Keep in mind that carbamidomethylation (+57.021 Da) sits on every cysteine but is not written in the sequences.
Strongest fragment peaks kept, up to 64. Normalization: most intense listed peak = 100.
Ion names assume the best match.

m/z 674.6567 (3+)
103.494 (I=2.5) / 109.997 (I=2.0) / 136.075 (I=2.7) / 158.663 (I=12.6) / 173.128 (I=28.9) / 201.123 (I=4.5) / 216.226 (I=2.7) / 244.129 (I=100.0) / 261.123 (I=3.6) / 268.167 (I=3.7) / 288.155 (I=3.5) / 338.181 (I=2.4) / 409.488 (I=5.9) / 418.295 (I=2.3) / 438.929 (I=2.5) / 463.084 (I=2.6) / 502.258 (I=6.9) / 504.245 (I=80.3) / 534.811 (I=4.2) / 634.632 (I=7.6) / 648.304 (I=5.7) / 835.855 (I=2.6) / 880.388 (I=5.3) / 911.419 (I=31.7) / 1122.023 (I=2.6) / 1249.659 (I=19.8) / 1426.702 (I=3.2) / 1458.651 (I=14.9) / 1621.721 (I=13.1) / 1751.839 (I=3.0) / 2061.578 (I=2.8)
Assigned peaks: 911.419 y15(2+), 173.128 a2, 1458.651 y12, 1621.721 y13, 648.304 y11(2+), 880.388 y7, 201.123 b2, 288.155 b3, 136.075 imm Y, 338.181 y2
Ranking:
#1 SISLYYTGEKGQNQDYR	0.90
PTMs: none
Molecular formula: C88H132N24O31
Mass error: -0.4 ppm
Matched intensity: 29%
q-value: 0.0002
From protein: Nucleolin (NCL, P19338)
Organism: Homo sapiens
Precursor neutral mass: 2020.948 Da

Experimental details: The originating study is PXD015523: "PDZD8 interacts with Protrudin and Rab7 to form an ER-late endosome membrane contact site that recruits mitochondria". The sample was taken from Homo sapiens. The sample: strain: HCT116; material: cells; treatment: DSP crosslinking; extract: immunoprecipitation, on-bead tryptic digest. Protease for the digest: trypsin. Tandem mass spectra were obtained on Q Exactive Plus. Charge deconvolution was applied to those fragments whose charge was readable.